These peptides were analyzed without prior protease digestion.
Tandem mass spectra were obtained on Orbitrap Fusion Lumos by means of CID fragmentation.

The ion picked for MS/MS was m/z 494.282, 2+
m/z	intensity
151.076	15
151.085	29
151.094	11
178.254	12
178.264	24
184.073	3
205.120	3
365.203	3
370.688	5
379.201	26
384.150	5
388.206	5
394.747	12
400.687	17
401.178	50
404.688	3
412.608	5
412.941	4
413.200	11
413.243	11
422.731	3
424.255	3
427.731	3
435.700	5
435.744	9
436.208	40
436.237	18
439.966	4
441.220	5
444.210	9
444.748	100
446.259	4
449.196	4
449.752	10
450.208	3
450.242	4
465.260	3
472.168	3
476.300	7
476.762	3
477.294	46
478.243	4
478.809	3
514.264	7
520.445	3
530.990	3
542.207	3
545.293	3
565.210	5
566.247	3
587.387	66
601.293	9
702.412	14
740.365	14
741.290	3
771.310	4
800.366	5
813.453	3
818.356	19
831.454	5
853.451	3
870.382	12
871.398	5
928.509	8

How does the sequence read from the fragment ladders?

The 2+ precursor at m/z 494.282 corresponds to a neutral mass of 986.549 Da.

The y ladder begins at 19.018 (water plus a proton) and is read from the C-terminus:
y 587.387: +568.369 = a stretch that the mass alone does not identify
y 702.412: +115.025 = D
y 831.454: +129.042 = E
What remains between the final y ion and the whole peptide (MH+)? 156.10 = R

b ions read from the N-terminal end; the starting point is a proton (1.007):
b 401.178: +400.171 = a stretch that the mass alone does not identify
b 514.264: +113.086 = L/I
b 601.293: +87.029 = S
Step from the final b ion to the whole peptide (MH+ - H2O): 368.25 = a stretch that the mass alone does not identify

Together the steps give REDLS[368.25 Da], with each open stretch written as its mass. Leu and Ile weigh the same, so both are written L.

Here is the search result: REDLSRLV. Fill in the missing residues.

368.25 Da is RLV, whose residues add up to 368.254.
The peptide's calculated mass is 986.551 Da.

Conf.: near certain
Peak labels:
587.387 → y5
702.412 → y6
831.454 → y7
401.178 → b3
514.264 → b4
601.293 → b5
379.201 → b6++
435.744 → b7++
813.453 → y7-H2O
384.150 → b3-NH3
740.365 → b6-NH3
370.688 → b6-NH3++
853.451 → b7-NH3